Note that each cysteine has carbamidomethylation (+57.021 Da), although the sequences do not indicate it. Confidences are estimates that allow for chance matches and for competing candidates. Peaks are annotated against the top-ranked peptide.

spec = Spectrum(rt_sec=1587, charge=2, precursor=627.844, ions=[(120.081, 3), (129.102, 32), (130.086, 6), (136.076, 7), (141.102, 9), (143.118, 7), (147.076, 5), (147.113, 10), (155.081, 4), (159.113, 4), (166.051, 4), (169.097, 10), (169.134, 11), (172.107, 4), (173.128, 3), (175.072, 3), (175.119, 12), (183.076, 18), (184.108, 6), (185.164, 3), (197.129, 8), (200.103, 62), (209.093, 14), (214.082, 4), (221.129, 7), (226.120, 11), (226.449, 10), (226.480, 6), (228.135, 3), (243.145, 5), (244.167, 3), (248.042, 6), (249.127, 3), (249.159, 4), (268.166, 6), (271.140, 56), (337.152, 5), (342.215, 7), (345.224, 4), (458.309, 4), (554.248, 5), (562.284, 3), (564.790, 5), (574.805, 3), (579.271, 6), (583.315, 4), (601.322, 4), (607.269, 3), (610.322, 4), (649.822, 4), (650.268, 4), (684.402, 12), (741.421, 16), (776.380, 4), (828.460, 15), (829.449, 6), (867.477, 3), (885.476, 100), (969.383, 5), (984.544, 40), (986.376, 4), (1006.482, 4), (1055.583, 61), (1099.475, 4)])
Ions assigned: 175.12 (y1 +R) | 345.22 (y3 +GL) | 458.31 (y4 +L) | 684.40 (y6 +PE) | 741.42 (y7 +G) | 828.46 (y8 +S) | 885.48 (y9 +G) | 984.54 (y10 +V) | 1055.58 (y11 +A) | 200.10 (b2 +AQ) | 271.14 (b3 +A) | 867.48 (y9-H2O) | 583.32 (y12-H2O 2+) | 183.08 (b2-NH3) | 172.11 (a2) | 243.15 (a3) | 155.08 (GP internal) | 228.14 (AVG internal)
Best hit: AQAVGSGPELGLR - secure
Modifications: none
Elemental formula: C53H91N17O18
Explained intensity: 60%
Backbone bonds with an ion: 9 of 12
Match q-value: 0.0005
Measured neutral mass: 1253.673 Da
Order not fixed by the main ion series: A1-Q2, P8-E9, G11-L12

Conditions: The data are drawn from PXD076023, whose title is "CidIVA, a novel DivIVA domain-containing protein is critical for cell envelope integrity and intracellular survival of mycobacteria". Cleavage enzyme: trypsin. Acquisition details: instrument orbitrap, fragmentation HCD.